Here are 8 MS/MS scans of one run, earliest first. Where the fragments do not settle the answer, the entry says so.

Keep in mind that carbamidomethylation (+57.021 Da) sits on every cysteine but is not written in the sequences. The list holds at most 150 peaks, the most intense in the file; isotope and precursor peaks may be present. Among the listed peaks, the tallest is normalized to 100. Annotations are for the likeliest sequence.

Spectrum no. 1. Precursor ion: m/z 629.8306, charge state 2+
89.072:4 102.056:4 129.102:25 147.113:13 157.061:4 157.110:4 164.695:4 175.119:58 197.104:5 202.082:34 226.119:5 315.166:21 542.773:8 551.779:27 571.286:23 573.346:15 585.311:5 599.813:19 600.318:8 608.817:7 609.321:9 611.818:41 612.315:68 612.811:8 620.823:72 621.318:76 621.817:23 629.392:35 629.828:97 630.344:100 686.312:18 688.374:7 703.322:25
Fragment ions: y1+ (175.12) | y4+ (573.35) | y5+ (688.37) | b5+ (571.29) | b6+ (686.31) | b9++ (542.77) | y1-H2O+ (157.11) | b2-NH3+ (197.10) | parent-H2O++ (620.82) | parent-NH3++ (621.32) | parent++ (629.83) | Imm-E (102.06) | parent-NH3++ 13C (621.82)
Suggested sequence: GRLEDDRLER
Conf.: 55%

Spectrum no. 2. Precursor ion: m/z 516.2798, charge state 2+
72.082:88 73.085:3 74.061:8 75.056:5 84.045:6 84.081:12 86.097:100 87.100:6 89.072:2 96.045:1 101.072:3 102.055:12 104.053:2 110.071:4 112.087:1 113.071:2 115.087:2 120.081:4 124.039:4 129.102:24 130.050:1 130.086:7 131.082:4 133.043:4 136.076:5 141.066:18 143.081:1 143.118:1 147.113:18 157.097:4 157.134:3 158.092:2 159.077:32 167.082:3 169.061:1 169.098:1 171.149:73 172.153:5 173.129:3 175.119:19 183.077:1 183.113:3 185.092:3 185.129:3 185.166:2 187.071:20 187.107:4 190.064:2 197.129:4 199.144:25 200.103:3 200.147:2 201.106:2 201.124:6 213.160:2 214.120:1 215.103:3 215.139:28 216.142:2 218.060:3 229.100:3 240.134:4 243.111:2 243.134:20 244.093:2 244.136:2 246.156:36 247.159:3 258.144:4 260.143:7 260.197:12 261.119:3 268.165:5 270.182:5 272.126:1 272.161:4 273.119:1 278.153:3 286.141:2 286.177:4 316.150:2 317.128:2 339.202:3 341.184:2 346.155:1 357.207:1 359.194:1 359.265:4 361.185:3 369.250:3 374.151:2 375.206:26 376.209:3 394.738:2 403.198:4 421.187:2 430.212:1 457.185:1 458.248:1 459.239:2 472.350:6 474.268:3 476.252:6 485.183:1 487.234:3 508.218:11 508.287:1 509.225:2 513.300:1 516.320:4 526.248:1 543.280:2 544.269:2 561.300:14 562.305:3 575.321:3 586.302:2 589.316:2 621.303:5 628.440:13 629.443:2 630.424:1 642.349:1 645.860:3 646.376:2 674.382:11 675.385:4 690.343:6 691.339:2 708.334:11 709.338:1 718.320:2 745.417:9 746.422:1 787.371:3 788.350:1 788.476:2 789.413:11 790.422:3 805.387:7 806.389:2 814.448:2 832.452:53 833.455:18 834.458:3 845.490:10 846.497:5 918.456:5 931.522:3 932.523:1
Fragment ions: y1+ (147.11) | y2+ (260.20) | y3+ (359.27) | y4+ (472.35) | y6+ (628.44) | y7+ (788.48) | y7++ (394.74) | y8+ (845.49) | b2+ (187.07) | b3+ (244.09) | y1-H2O+ (129.10) | y1-NH3+ (130.09) | b2-H2O+ (169.06) | a2+ (159.08) | internal-GVL (270.18) | internal-CGV (317.13) | internal-GVLV (369.25) | internal-GCGV (374.15) | internal-CGVL (430.21) | Imm-V (72.08) | Imm-E-H2O (84.05) | Imm-K-NH3 (84.08) | Imm-L/I (86.10) | Imm-E (102.06) | Imm-C(cam) (133.04) | Imm-V 13C (73.09) | Imm-L/I 13C (87.10) | y6+ 13C (629.44) | y8+ 13C (846.50)
Suggested sequence: GEGCGVLVLK
Conf.: 80%

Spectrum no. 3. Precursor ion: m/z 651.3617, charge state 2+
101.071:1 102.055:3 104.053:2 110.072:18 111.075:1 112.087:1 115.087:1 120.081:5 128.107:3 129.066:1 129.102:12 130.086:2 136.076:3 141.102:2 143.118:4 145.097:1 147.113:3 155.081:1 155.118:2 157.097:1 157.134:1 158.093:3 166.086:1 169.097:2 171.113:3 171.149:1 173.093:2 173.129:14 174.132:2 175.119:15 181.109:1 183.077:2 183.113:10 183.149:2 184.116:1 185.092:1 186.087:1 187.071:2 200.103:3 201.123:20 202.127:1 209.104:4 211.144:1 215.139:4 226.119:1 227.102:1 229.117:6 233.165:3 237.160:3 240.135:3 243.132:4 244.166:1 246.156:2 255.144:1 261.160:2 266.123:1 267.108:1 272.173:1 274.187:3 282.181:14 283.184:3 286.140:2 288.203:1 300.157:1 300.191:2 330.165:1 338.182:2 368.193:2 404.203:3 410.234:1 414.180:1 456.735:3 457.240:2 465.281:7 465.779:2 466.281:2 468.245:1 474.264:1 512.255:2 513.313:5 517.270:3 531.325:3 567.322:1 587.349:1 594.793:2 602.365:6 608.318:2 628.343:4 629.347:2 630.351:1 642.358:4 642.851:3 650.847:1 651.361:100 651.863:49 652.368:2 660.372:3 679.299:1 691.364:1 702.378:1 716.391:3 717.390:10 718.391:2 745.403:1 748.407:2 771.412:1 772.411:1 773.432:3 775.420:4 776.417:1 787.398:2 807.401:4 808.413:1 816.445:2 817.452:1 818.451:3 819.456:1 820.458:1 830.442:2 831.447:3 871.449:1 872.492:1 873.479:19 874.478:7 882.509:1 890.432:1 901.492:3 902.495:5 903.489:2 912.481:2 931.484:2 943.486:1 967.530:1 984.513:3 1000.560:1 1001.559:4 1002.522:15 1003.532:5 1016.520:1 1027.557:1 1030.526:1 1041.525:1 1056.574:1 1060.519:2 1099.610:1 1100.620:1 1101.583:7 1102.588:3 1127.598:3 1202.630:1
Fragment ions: y1+ (175.12) | y2+ (246.16) | y5+ (531.33) | y6+ (660.37) | y8++ (465.28) | b6+ (642.36) | b9+ (943.49) | b10+ (1056.57) | b11+ (1127.60) | y1-NH3+ (158.09) | y5-H2O+ (513.31) | y9-NH3+ (1027.56) | b3-H2O+ (240.14) | a11+ (1099.61) | parent-NH3++ (642.85) | parent++ (651.36) | Imm-E (102.06) | Imm-R-NH3 (112.09) | y8++ 13C (465.78) | y8++ 13C2 (466.28) | parent++ 13C (651.86) | parent++ 13C2 (652.37)
Suggested sequence: GSLDRLETAIAR
Conf.: 40%
Also possible: GSLDRLETALAR, 40%
The sequence fits with Ile and with Leu.

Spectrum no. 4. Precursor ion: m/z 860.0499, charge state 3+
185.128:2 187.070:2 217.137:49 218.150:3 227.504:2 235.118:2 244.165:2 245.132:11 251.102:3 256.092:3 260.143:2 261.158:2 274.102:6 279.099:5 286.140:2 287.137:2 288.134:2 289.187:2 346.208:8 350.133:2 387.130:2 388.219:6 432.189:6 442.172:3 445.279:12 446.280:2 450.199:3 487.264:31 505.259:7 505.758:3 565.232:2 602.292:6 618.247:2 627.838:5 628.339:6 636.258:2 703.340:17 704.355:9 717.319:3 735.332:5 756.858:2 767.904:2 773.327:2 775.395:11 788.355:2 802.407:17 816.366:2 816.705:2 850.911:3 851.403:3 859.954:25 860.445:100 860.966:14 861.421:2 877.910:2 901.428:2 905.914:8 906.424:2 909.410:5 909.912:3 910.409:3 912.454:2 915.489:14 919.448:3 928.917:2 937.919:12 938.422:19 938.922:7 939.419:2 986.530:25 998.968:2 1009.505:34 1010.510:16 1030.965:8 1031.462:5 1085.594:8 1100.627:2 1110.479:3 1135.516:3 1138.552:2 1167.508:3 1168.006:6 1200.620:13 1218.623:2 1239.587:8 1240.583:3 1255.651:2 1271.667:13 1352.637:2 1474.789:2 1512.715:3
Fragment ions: none
Suggested sequence: unassigned

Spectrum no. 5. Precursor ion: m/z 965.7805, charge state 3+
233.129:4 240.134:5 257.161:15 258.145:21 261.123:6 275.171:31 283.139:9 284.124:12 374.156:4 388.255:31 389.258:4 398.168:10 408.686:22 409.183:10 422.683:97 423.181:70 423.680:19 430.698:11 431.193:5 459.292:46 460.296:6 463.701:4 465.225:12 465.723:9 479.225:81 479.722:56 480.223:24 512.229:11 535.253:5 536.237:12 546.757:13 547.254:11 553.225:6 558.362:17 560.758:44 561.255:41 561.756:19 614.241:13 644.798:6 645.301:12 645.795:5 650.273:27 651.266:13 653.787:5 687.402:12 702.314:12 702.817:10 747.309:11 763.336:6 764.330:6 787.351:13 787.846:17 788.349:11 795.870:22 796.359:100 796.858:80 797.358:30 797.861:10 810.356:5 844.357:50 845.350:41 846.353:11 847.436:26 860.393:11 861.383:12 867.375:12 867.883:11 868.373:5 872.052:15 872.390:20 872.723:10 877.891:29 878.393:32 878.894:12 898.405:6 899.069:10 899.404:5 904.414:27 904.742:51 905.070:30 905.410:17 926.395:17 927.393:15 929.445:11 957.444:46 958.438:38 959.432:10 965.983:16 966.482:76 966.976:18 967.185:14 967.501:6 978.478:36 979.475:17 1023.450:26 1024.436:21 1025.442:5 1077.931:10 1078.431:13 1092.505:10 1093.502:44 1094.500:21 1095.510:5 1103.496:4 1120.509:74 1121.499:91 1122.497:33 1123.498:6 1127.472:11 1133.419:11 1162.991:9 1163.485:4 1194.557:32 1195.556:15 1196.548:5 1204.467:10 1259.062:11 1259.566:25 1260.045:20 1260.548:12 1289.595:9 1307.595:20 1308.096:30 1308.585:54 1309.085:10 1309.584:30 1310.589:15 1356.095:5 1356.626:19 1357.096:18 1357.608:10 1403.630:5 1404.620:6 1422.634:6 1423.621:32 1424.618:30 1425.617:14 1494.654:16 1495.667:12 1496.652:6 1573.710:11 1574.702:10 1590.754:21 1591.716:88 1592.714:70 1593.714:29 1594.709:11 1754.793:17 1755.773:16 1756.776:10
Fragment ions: none
Suggested sequence: unknown

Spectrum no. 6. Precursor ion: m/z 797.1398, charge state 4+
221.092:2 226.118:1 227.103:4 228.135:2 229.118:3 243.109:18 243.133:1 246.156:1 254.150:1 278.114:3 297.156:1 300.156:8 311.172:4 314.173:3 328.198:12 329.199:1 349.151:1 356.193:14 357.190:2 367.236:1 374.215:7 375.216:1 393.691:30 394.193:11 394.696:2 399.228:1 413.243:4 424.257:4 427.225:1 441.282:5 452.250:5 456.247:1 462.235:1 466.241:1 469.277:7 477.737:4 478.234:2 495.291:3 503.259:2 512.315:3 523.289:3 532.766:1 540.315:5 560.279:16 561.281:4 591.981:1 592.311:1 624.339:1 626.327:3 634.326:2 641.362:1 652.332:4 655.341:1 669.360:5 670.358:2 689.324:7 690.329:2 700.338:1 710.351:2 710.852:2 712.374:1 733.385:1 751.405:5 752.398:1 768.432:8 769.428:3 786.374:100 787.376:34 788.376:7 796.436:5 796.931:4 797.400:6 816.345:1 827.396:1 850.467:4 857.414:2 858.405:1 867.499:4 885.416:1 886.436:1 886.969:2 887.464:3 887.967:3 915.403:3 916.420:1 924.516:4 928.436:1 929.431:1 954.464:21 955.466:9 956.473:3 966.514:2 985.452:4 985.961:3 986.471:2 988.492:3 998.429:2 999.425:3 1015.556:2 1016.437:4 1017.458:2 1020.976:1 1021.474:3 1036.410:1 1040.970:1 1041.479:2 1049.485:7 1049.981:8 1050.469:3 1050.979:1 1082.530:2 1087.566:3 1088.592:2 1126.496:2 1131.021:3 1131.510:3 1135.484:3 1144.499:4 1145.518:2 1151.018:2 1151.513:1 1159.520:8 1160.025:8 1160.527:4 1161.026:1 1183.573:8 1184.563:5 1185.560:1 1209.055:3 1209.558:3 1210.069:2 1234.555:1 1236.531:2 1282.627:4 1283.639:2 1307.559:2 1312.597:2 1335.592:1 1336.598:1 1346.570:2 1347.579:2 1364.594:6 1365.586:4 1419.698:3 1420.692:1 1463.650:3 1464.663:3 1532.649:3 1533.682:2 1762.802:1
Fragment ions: none
Suggested sequence: no peptide assigned

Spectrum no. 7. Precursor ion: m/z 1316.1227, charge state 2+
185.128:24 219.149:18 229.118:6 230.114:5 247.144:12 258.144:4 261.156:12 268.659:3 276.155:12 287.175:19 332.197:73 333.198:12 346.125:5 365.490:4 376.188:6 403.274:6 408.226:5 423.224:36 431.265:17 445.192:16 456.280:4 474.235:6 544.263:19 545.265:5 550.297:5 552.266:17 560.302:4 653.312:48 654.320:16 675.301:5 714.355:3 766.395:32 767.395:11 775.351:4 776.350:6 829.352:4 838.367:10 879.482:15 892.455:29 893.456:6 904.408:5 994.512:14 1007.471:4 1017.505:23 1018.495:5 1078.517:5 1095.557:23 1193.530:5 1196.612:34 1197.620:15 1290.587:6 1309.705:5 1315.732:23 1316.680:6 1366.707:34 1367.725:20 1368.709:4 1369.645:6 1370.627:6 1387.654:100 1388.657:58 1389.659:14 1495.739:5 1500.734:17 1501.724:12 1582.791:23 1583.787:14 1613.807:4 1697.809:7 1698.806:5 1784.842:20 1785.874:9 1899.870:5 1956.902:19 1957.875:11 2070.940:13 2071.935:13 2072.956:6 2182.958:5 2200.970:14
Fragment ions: none
Suggested sequence: no peptide assigned

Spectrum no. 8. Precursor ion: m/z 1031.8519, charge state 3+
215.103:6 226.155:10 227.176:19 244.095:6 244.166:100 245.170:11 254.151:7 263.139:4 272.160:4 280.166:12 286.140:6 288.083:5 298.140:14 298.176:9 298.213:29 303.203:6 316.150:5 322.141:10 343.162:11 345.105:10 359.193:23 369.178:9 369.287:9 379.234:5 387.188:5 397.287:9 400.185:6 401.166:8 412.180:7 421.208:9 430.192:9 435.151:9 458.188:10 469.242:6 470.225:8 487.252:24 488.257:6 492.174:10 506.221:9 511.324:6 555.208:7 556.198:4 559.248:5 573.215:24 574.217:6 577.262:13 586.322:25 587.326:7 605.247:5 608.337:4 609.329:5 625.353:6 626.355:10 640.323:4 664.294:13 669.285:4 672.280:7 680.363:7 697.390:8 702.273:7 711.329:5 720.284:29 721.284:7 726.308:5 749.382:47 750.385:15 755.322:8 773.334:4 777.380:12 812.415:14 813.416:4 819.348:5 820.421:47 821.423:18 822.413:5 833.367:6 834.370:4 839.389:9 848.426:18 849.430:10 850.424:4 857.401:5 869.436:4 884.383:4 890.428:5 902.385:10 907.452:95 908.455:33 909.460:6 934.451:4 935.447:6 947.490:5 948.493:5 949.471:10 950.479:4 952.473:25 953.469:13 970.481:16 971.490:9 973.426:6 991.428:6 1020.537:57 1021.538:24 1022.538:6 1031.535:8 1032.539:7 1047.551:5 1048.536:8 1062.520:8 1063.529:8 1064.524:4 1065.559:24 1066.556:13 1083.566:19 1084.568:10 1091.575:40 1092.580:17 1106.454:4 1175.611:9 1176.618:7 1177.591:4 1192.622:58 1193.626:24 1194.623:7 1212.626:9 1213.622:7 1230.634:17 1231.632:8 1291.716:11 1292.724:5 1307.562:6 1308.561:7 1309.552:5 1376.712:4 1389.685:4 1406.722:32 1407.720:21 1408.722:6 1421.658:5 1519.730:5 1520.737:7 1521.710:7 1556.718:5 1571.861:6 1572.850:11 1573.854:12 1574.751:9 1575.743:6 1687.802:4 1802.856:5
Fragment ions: none
Suggested sequence: not identified

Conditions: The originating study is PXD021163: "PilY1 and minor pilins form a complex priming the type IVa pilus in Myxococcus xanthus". Species: Myxococcus xanthus DK 1622. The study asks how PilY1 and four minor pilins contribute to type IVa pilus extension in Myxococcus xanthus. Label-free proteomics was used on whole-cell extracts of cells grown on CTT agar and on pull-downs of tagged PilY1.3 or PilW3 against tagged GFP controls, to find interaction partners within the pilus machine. Recorded for this sample: strain: DK1622 derivative. Proteins were proteolysed with trypsin. The instrument used was Q Exactive.